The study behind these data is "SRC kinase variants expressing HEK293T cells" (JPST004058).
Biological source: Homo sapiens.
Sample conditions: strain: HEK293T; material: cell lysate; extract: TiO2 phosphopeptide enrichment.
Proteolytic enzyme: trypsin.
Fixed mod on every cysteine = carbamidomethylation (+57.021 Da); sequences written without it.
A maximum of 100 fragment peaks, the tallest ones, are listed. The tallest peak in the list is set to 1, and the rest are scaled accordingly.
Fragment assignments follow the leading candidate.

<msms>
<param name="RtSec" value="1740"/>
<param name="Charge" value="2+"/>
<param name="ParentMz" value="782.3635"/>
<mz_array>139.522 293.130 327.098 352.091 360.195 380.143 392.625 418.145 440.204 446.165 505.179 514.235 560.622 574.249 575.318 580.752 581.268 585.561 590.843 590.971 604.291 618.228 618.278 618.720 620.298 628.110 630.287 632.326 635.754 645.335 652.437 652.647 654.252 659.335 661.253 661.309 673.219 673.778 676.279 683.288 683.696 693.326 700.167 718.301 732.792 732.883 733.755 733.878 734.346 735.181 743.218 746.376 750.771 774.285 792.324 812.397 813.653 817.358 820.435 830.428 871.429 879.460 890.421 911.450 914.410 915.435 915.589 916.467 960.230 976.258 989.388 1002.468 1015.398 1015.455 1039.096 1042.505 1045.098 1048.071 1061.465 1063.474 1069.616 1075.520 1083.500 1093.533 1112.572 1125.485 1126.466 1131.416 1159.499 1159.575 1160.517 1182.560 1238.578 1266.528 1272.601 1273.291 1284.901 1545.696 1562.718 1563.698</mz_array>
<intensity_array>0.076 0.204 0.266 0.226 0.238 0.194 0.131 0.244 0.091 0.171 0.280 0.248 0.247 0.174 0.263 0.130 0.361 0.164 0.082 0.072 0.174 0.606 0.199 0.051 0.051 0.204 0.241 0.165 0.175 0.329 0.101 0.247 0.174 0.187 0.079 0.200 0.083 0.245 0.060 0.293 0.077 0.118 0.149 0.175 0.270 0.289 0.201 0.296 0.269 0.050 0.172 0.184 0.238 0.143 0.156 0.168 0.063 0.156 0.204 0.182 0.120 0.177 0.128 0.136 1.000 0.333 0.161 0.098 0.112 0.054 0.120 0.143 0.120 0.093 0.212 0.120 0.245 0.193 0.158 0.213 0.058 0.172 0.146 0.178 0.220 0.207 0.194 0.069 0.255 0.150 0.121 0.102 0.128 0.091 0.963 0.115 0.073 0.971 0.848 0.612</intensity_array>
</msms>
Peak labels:
- y2 +Y[+79.9663]R, 418.145
- y7, 817.358
- y10 +NID, 1159.499
- y11 +I, 1272.601
- b5, 632.326
- b10, 1075.520
- y9-H2O++, 514.235
- precursor, 1563.698
Assignment: YQINIDGTVAAY[+79.9663]R
How sure: fairly high
Mods: phosphorylation on Y12; Molecular formula: C66H103N18O24P; Monoisotopic mass: 1562.7130 Da; Precursor error: -0.4 ppm; Backbone bonds with an ion: 6 of 12; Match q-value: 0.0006; Protein match: Protein O-glucosyltransferase 2 (POGLUT2, Q6UW63); Location: 364-376; Measured neutral mass: 1562.712 Da; Order not fixed by the main ion series: Y1-Q2, N4-I5, G7-A10, Y12-R13